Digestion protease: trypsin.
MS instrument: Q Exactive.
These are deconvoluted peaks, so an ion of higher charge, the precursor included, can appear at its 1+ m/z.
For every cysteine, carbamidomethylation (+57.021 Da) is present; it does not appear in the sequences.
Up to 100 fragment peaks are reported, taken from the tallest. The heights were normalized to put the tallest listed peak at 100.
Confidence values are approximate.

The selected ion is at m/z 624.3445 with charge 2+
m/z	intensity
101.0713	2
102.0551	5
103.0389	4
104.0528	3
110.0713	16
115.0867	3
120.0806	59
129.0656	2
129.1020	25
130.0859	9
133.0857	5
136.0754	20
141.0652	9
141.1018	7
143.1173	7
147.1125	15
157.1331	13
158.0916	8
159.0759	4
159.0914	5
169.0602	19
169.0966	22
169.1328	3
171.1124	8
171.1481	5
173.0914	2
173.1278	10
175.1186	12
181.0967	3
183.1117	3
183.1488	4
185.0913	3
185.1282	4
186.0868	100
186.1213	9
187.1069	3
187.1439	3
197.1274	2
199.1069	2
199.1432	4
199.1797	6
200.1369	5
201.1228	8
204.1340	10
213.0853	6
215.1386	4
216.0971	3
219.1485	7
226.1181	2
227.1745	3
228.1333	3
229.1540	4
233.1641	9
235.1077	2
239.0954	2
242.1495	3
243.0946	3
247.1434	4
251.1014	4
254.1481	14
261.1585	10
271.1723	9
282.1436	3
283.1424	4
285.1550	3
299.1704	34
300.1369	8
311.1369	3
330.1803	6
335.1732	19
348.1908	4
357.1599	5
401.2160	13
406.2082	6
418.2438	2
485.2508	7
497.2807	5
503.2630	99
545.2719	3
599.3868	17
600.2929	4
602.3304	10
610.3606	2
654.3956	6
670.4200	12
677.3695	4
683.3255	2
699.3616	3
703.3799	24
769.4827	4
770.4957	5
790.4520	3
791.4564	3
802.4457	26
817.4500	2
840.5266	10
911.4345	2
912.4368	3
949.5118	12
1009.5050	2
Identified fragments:
104.05,immonium M
120.08,immonium F
129.10,y1-18
130.09,y1-17
141.10,internal PA-28
147.11,y1
158.09,a2
169.06,b2-17
169.10,internal PA
169.13,internal VP-28
173.13,internal VT-28
183.11,internal VT-18
186.09,b2
186.12,y2-18
187.11,y2-17
197.13,internal VP
200.14,internal NL-28
201.12,internal VT
204.13,y2
219.15,internal FV-28
228.13,internal NL
233.16,internal LF-28
247.14,internal FV
261.16,internal LF
271.17,a3
282.14,b3-17
299.17,b3
300.14,internal PAM
330.18,internal FVT-18
335.17,y3
348.19,internal FVT
357.16,internal PAMG
406.21,y4
503.26,y5
602.33,y6
703.38,y7
802.45,y8
949.51,y9
Candidates:
#1 ANLFVTVPAMGK, 99%
Elemental formula: C57H94N14O15S | Mass error: +0.1 ppm | Intensity explained: 65% | Measured neutral mass: 1246.674 Da